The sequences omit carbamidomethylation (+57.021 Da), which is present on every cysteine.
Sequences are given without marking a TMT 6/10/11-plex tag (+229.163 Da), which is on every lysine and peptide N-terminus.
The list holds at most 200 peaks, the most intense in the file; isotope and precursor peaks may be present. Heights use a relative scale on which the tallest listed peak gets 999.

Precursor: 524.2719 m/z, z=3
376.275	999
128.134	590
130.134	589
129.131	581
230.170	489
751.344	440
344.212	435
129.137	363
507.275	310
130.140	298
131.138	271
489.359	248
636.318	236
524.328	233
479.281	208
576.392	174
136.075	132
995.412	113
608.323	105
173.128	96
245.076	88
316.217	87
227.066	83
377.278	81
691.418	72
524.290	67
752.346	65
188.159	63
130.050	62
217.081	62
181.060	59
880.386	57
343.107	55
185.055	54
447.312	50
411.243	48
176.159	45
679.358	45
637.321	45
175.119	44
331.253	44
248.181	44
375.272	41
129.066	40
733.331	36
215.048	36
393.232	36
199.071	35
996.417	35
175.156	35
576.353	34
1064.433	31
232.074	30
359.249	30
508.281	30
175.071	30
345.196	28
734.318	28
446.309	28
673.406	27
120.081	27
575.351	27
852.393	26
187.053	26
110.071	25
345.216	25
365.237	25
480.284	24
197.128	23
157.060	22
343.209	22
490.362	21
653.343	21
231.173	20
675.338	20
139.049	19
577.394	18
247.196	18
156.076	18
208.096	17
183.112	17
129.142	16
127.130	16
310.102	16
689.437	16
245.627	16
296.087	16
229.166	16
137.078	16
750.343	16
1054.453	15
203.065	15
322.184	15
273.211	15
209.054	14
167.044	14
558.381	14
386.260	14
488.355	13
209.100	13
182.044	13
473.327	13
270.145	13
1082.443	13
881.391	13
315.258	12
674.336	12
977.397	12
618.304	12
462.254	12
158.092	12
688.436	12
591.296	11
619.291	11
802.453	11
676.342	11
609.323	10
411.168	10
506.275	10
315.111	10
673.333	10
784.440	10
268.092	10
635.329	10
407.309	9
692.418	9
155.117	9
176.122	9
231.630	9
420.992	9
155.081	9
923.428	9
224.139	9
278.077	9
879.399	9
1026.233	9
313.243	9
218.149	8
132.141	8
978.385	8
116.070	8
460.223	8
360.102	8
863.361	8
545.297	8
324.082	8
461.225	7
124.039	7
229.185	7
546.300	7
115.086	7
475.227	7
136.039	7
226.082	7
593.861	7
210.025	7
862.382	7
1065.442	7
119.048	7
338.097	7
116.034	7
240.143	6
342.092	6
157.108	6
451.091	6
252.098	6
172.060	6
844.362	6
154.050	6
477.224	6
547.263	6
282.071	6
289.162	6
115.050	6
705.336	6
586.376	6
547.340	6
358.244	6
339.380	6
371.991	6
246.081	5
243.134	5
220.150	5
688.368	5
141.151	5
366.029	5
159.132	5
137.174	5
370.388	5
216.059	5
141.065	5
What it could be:
1. NYEDEDSLK (99%)
Formula: C62[13C]8H109N13[15N]2O25 | Calculated mass: 1569.7928 Da | Explained intensity: 77% | Backbone bonds with an ion: 8 of 8 | Protein match: DNA topoisomerase 2-alpha (TOP2A, P11388) | Location: 521-529 | Taxon: Homo sapiens | Precursor neutral mass: 1569.794 Da
Peak assignments:
376.275 y1
128.134 tag reporter
130.134 tag reporter
129.131 tag reporter
230.170 cleaved tag
751.344 b4
344.212 b1
129.137 tag reporter
507.275 b2
130.140 tag reporter
131.138 tag reporter
489.359 y2
636.318 b3
479.281 a2
576.392 y3
136.075 immonium Y
995.412 b6
608.323 a3
245.076 internal ED
316.217 a1
227.066 internal ED-18
377.278 y1 iso1
691.418 y4
752.346 b4 iso1
217.081 internal ED-28
880.386 b5
185.055 internal DS-18
637.321 b3 iso1
733.331 b4-18
996.417 b6 iso1
1064.433 b7-18
359.249 y1-17
508.281 b2 iso1
175.071 internal DS-28
734.318 b4-17
673.406 y4-18
852.393 a5
345.216 b1 iso1
480.284 a2 iso1
490.362 y2 iso1
231.173 cleaved tag iso1
577.394 y3 iso1
129.142 tag reporter
127.130 tag reporter
137.078 immonium Y iso1
1054.453 a7
203.065 internal DS
558.381 y3-18
1082.443 b7
881.391 b5 iso1
977.397 b6-18
618.304 b3-18
619.291 b3-17
802.453 y5-18
609.323 a3 iso1
692.418 y4 iso1
132.141 tag reporter iso1
978.385 b6-17
360.102 internal DED
863.361 b5-17
862.382 b5-18
1065.442 b7-18 iso1
342.092 internal DED-18
246.081 internal ED iso1

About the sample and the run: Species sampled: Homo sapiens. Conditions of this sample: strain: KKU-213; material: biliary tract cancer cells; extract: whole proteome. Cleavage enzyme: trypsin. Source instrument: Q Exactive.